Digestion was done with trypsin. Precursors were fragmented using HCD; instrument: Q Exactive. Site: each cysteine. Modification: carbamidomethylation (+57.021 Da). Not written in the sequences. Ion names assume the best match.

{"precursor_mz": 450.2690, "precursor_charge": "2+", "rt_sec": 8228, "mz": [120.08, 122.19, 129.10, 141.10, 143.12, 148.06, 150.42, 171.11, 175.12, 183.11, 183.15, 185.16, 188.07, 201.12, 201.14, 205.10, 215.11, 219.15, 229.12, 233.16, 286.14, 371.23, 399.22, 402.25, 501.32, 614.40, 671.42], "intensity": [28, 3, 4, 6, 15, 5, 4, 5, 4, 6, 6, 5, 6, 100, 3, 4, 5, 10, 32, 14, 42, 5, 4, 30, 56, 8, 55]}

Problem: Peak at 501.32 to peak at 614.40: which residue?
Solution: The peaks are 113.08 apart, matching leucine or isoleucine (L/I) with residue mass 113.08.

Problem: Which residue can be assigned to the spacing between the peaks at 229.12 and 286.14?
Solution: Observed difference: 57.02. Matching residue: glycine (G). Residue mass: 57.02.

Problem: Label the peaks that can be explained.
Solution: 175.12 [y1 +R], 402.25 [y4 +GLG], 501.32 [y5 +V], 614.40 [y6 +I], 671.42 [y7 +G], 229.12 [b2 +DL], 286.14 [b3 +G], 399.22 [b4 +I], 215.11 [y2-NH3], 201.12 [a2], 371.23 [a4], 143.12 [LG-CO internal], 171.11 [LG internal]

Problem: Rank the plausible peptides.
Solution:
#1 DLGIVGLGR 98%